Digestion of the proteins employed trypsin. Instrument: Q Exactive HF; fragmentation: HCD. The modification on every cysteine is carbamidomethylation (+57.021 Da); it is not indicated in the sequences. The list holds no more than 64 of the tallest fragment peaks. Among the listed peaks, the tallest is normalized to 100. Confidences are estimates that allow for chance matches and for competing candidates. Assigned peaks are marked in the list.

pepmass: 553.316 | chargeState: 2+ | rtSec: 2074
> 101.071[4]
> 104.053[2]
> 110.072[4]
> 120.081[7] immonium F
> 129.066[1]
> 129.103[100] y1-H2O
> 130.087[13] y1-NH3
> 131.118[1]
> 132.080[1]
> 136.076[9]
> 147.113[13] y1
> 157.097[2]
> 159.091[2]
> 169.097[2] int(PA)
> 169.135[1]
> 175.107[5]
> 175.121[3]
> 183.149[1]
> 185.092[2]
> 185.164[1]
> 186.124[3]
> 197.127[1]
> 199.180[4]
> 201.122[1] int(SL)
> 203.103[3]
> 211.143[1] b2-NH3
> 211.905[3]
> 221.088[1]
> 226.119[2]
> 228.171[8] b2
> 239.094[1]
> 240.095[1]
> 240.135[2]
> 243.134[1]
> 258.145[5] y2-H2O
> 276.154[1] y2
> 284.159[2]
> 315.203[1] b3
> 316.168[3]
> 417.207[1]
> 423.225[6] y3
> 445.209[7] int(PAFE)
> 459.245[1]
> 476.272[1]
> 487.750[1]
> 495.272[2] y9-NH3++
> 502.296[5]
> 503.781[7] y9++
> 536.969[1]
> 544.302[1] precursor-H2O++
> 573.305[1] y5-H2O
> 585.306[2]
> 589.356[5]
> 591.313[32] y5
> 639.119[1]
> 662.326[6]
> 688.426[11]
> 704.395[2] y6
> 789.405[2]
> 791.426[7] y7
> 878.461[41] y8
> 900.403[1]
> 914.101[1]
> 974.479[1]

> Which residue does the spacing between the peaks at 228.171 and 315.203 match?
They sit 87.032 apart, and that matches serine (S) (residue mass 87.032).

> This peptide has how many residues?
It contains 10 residues.

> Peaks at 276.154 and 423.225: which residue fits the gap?
Between the peaks lies a gap of 147.071, matching phenylalanine (F), for which the residue mass is 147.068.

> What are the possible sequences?
VKSSLPAFEK
Confidence in the match: firm